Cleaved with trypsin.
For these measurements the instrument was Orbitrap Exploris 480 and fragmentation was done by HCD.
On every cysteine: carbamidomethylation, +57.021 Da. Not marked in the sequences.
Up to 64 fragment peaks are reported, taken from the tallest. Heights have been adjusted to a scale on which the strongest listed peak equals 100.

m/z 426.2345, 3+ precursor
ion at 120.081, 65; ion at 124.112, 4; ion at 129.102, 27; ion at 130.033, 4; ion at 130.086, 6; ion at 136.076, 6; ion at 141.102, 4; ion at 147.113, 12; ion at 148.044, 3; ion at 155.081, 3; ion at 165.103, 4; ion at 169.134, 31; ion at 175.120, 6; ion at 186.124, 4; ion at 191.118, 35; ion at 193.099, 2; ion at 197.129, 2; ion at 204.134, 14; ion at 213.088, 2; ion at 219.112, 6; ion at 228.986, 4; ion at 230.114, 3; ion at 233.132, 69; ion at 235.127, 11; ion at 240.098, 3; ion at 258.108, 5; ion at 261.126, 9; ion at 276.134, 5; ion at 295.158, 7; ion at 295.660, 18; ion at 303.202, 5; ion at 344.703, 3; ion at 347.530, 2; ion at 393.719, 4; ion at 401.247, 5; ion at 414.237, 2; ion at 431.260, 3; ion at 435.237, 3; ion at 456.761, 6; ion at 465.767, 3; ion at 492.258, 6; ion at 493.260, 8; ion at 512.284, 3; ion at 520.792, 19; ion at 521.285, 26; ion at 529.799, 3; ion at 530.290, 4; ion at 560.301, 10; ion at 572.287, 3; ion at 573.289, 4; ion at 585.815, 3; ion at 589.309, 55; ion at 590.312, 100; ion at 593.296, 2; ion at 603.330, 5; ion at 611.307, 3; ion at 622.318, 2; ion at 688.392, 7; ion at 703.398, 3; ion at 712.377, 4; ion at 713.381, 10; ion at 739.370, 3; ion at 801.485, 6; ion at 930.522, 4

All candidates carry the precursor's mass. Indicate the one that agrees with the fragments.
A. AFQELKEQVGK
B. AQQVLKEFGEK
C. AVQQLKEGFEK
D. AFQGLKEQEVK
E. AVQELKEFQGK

A, sequence AFQELKEQVGK.

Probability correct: 99%
Fragment annotation:
120.081 imm(F)
129.102 y1-H2O
130.086 y1-NH3
147.113 y1
186.124 y2-H2O
191.118 a2
204.134 y2
219.112 b2
230.114 internal-QE-CO
240.098 internal-QE-H2O
258.108 internal-QE
276.134 internal-FQ
303.202 y3
344.703 y6^2+
401.247 y7^2+
414.237 y4-NH3
431.260 y4
456.761 y8-H2O^2+
465.767 y8^2+
520.792 y9-H2O^2+
521.285 y9-NH3^2+
529.799 y9^2+
560.301 y5
603.330 y10^2+
688.392 y6
801.485 y7
930.522 y8